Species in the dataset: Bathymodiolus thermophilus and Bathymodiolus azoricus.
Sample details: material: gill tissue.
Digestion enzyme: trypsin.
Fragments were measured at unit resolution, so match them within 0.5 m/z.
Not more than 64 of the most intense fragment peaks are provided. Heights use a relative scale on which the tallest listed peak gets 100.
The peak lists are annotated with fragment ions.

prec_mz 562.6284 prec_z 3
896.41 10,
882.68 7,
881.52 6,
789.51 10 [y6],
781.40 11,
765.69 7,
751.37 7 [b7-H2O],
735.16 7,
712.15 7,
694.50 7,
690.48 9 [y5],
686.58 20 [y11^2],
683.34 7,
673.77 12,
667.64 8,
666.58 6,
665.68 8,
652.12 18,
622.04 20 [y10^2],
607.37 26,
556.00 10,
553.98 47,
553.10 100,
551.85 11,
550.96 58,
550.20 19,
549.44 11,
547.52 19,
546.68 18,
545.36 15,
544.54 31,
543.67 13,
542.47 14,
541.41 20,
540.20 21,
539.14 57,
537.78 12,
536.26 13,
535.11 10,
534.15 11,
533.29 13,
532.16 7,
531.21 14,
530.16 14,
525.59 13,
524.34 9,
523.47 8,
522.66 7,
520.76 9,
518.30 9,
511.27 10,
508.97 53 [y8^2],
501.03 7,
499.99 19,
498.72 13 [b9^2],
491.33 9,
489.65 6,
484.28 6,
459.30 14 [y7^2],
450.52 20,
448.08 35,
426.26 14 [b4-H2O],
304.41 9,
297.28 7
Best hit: EGQEIIVQVEKEER
Est. probability: 99%
Precursor error: +0.1 ppm
Matched intensity: 15%
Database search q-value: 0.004
Precursor neutral mass: 1684.863 Da